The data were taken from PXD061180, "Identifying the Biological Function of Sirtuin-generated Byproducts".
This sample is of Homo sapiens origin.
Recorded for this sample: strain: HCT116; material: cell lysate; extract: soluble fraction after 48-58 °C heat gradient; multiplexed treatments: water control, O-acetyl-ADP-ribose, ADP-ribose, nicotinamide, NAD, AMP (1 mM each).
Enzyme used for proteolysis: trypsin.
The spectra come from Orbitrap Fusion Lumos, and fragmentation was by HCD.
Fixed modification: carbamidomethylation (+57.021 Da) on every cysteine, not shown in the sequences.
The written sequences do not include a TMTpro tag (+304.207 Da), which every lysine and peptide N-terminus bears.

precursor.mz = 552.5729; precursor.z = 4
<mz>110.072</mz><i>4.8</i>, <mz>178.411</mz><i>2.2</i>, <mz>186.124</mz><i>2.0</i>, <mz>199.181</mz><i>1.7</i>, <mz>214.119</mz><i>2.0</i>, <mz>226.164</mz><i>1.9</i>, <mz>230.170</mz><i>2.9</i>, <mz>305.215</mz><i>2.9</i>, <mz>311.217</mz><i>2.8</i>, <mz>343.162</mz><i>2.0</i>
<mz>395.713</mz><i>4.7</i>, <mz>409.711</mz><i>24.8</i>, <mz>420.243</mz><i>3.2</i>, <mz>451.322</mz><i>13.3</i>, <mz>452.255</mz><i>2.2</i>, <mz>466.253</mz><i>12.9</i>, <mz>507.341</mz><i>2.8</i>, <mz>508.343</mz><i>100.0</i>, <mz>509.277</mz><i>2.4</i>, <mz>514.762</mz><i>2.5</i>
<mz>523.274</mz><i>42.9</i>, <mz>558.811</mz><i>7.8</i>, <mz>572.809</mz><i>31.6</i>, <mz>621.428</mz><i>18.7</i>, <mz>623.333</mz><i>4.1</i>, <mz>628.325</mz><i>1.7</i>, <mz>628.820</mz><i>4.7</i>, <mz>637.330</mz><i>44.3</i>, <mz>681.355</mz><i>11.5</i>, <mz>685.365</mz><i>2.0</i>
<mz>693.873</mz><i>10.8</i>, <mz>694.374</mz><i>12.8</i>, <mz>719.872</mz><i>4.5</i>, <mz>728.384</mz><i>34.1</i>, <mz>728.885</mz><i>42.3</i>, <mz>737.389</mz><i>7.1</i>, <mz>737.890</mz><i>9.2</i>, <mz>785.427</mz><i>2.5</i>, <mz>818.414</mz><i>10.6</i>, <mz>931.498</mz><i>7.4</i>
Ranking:
* DFNHINVELSLLGK | very strong
Molecular formula: C88[13C]14H165N21[15N]4O28
Error: +0.8 ppm
Intensity explained: 93%
Bonds covered: 12 of 13
Protein: Large ribosomal subunit protein uL6 (RPL9, P32969)
Location: 37-50
Taxon: Homo sapiens
Neutral mass: 2206.262 Da
Assigned peaks: 451.322 y1 +K; 226.164 y1²⁺; 508.343 y2 +G; 621.428 y3 +L; 311.217 y3²⁺; 420.243 b1 +D; 681.355 b3 +FN; 818.414 b4 +H; 409.711 b4²⁺; 931.498 b5 +I; 466.253 b5²⁺; 523.274 b6²⁺ +N; 572.809 b7²⁺ +V; 637.330 b8²⁺ +E; 693.873 b9²⁺ +L; 737.389 b10²⁺ +S; 514.762 b6-NH3²⁺; 628.325 b8-H2O²⁺; 628.820 b8-NH3²⁺; 685.365 b9-NH3²⁺; 728.384 b10-H2O²⁺; 186.124 NV-CO internal; 214.119 NV internal; 343.162 NVE internal; 110.072 Imm-H; 305.215 cleaved tag; 694.374 b9²⁺ M+1; 728.885 b10-H2O²⁺ M+1; 737.890 b10²⁺ M+1